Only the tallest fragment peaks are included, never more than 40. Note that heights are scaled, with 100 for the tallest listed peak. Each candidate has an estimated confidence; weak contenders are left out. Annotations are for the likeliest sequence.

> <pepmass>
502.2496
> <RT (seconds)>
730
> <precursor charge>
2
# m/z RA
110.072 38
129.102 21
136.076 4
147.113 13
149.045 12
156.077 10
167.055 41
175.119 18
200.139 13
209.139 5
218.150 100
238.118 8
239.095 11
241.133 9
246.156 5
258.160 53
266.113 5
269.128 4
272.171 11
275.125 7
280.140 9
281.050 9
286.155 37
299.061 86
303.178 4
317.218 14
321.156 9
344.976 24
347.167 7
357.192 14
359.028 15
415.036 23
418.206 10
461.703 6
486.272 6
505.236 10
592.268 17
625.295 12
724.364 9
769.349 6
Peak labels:
- y1, 175.119
- y2, 246.156
- y5, 625.295
- y6, 724.364
- b3, 280.140
- y3-H2O, 357.192
- H immonium, 110.072
- Y immonium, 136.076
Match: AAHVYSEAR
Est. probability: 98%
Modifications: none
Molecular formula: C43H66N14O14
Matched intensity: 15%
Bonds covered: 4 of 8
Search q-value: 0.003
Precursor neutral mass: 1002.485 Da

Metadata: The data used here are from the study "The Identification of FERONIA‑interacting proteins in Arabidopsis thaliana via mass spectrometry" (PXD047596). The sample material stems from Arabidopsis thaliana. The proteins had been digested by trypsin. Instrument = Q Exactive HF-X; fragmentation = HCD.